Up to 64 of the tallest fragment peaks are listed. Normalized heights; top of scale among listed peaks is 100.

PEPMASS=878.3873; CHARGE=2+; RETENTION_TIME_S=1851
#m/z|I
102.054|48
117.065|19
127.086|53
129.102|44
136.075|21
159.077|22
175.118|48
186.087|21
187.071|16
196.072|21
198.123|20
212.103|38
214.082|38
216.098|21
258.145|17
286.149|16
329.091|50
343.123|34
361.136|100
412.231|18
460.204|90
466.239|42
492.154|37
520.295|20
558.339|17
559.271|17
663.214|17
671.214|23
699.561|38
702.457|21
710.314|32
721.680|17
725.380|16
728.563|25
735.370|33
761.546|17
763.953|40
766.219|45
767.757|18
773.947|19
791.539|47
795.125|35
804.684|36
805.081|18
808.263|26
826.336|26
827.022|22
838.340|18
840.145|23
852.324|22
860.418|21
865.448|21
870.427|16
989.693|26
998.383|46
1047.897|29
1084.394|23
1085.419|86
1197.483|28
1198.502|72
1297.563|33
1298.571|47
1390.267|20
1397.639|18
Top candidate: [Carbamidomethyl]-SSEVVLSGDDEDYQR (tentative, 40%); none of these (tentative, 60%)
Peaks accounted for: 175.118: y1, 466.239: y3, 710.314: y5, 1197.483: y10, 361.136: b3, 460.204: b4, 559.271: b5, 286.149: y2-NH3, 214.082: b2-H2O, 343.123: b3-H2O, 117.065: a1, 258.145: int. LSG, 102.054: Imm-E, 136.075: Imm-Y

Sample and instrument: The biological material was derived from Mus musculus. Sample conditions: material: keratinocytes; genotype: Cre-inducible TurboID-MAP3K1 transgenic. The peptides result from digestion with trypsin. How were the spectra acquired? On Orbitrap Eclipse, using HCD.